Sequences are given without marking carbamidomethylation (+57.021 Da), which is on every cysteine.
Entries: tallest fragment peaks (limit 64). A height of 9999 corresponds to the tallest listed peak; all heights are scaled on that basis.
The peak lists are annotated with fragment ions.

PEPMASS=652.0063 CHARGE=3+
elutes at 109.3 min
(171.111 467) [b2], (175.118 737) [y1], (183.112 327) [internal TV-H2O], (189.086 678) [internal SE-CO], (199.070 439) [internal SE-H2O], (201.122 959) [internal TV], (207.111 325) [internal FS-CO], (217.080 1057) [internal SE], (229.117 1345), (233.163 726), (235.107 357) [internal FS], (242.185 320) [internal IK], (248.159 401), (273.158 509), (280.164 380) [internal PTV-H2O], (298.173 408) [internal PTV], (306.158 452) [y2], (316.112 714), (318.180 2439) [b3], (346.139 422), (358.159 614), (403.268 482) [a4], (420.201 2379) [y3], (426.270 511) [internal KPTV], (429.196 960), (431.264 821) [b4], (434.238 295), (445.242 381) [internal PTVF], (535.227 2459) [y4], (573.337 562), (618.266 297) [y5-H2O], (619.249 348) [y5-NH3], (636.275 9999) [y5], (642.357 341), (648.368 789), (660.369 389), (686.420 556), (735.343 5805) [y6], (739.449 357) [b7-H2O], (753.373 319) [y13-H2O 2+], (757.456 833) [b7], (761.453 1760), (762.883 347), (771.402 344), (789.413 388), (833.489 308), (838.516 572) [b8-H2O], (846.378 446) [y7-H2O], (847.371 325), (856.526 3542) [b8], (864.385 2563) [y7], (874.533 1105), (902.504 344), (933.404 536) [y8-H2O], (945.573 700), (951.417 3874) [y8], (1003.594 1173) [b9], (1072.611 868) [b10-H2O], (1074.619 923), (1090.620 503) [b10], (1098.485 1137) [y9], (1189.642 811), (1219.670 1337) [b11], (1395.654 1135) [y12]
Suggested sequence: GLFIKPTVFSEVTDNMR
Assignment confidence: near certain, 99%
Close rivals: n/a
PTMs: none; Elemental formula: C88H140N22O26S; Calculated mass: 1953.0030 Da; Precursor error: -3.0 ppm; Intensity explained: 77%; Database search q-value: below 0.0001; Precursor neutral mass: 1952.997 Da; Residues whose order the peaks leave open: G1-L2, P6-T7
Likely co-fragmented peptide: IDEAILITWTK, 2+, precursor 651.87. Ions: b2 229.12; y2 248.16; b3 358.16; b4 429.20; y3 434.24; y5 648.37; y6 761.45; y7 874.53; y8 945.57; y9 1074.62; y10 1189.64

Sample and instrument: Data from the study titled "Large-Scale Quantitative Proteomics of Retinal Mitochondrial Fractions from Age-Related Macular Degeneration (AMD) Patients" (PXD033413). Sample origin: Homo sapiens. Sample conditions: material: retinal pigment epithelium, organelle-enriched fraction; clinical group: early AMD (Minnesota Grading System stage 2). Proteolysis: trypsin. Instrument: Orbitrap Fusion Lumos.